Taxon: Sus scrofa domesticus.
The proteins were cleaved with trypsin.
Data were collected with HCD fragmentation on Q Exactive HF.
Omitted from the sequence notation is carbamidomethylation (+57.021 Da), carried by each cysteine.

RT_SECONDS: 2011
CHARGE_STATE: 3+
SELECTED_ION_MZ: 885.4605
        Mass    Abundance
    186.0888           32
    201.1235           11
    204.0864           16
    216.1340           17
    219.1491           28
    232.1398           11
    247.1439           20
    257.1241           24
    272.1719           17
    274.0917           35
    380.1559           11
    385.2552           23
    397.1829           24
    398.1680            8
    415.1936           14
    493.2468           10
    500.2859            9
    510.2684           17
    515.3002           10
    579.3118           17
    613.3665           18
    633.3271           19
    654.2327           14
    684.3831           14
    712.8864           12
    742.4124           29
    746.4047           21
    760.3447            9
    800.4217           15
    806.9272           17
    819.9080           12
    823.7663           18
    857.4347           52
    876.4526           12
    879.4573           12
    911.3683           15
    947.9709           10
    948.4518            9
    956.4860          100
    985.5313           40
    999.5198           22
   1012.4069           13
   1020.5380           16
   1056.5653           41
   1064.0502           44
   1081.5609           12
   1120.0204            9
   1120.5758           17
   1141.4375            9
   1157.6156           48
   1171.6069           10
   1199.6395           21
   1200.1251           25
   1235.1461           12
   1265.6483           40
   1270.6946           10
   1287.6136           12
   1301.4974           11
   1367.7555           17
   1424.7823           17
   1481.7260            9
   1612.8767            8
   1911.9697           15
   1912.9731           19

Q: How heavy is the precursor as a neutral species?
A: 2653.360 Da = 3 × (m/z − 1.00728).

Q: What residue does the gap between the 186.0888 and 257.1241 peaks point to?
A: gap=71.0353; residue=alanine (A); residue mass=71.0371

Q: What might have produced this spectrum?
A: NAAGTISKPSDSTGPITAKDEVELPR (very high)

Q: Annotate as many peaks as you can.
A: 956.4860 (y18^2), 857.4347 (y7), 1157.6156 (y10), 1064.0502 (y20^2), 1056.5653 (y9), 985.5313 (y8), 186.0888 (b2), 742.4124 (y6), 397.1829 (b5-H2O), 257.1241 (b3), 385.2552 (y3), 1199.6395 (y23^2), 1912.9731 (b20), 613.3665 (y5), 823.7663 (y24^3), 579.3118 (y10^2), 806.9272 (y15^2), 1424.7823 (y13), 510.2684 (b6-H2O), 1120.5758 (y21^2), 216.1340 (int(SK)), 1367.7555 (y12), 272.1719 (y2), 1020.5380 (y19^2), 1911.9697 (y18), 415.1936 (b5), 684.3831 (y12^2), 1287.6136 (b14), 1235.1461 (y24^2), 712.8864 (y13^2), 879.4573 (p-H2O^3), 201.1235 (int(IS)), 947.9709 (b20-H2O^2), 1270.6946 (y11), 1612.8767 (y15), 398.1680 (b5-NH3)